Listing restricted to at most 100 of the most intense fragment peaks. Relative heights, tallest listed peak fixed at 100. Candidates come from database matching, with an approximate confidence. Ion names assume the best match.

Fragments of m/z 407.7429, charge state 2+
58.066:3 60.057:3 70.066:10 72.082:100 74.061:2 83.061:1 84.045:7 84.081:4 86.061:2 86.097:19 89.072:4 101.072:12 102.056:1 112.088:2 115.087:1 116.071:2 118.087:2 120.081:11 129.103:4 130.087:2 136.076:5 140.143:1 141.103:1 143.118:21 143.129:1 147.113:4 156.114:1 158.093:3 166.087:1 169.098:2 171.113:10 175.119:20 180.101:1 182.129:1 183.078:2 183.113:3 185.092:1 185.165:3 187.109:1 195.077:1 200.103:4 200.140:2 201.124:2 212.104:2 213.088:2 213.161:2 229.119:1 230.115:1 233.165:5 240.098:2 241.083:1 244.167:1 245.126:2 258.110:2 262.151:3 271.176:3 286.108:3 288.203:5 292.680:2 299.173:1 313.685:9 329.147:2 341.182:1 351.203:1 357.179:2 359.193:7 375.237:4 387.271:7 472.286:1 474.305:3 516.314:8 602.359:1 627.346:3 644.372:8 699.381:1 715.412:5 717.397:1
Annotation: y1 +R 175.119 | y2 +I 288.203 | y3 +V 387.271 | y4 +E 516.314 | y5 +Q 644.372 | y6 +A 715.412 | b2 +VA 171.113 | b3 +Q 299.173 | y1-NH3 158.093 | y5-NH3 627.346 | y5-H2O^2 313.685 | a2 143.118 | a3 271.176 | int(VI-CO) 185.165 | int(AQ) 200.103 | int(EV-CO) 201.124 | int(VI) 213.161 | int(EV) 229.119 | int(QE-CO) 230.115 | int(QE-H2O) 240.098 | int(QE) 258.110 | int(AQE) 329.147 | int(QEV) 357.179 | Imm-V 72.082 | Imm-E-H2O 84.045 | Imm-L/I 86.097 | Imm-Q 101.072 | Imm-E 102.056 | Imm-R-NH3 112.088
Candidates, best first:
1. VAQEVIR, very high, 99%
Theoretical neutral mass: 813.4709 Da
Mass error: +0.5 ppm
Backbone bonds with an ion: 6 of 6
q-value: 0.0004
From protein: ATP synthase subunit beta (atpD, A0R200)
Location: 368-374
Precursor neutral mass: 813.471 Da
Order not fixed by the main ion series: none

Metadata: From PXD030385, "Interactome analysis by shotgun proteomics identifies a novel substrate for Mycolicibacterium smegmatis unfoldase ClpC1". Source organism: Mycolicibacterium smegmatis MC2 155. Conditions of this sample: strain: MC2155; treatment: anti-FLAG co-immunoprecipitation. The protein sample was treated with trypsin for digestion. Recorded on Q Exactive.